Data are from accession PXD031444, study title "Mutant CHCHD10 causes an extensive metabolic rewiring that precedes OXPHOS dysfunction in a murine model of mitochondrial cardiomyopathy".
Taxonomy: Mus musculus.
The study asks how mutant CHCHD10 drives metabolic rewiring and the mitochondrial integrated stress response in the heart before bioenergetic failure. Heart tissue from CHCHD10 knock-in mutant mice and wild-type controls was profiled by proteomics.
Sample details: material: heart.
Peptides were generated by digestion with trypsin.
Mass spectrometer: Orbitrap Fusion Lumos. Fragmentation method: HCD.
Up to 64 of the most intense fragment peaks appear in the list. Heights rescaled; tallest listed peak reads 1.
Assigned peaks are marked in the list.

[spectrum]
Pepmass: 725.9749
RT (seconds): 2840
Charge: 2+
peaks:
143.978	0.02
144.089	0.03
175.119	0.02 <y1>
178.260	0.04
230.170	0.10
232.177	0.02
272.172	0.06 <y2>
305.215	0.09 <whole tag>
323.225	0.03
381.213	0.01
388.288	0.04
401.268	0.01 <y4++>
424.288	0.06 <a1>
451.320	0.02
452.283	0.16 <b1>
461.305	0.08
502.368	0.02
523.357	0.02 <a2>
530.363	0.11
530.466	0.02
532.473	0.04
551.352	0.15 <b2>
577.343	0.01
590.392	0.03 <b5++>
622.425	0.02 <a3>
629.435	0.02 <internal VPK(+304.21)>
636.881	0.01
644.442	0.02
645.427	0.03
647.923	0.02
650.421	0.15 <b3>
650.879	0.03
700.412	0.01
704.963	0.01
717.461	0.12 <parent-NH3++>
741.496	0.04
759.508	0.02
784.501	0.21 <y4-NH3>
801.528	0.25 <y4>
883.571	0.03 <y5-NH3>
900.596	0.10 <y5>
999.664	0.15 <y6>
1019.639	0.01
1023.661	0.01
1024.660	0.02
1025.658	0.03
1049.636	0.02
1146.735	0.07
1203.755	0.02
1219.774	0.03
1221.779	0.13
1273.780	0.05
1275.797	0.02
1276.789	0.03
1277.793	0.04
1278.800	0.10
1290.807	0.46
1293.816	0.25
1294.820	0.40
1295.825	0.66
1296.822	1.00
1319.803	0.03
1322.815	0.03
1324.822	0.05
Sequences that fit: {"(+304.21)-FVVPK(+304.21)PR": 0.99}
Elemental formula: C57[13C]14H117N13[15N]4O14 | Precursor error: +2.4 ppm | Matched intensity: 28% | Backbone bonds with an ion: 5 of 6 | Source protein: Solute carrier family 25 member 3 (Slc25a3, Q8VEM8) | Protein's organism: Mus musculus | Observed mass: 1449.935 Da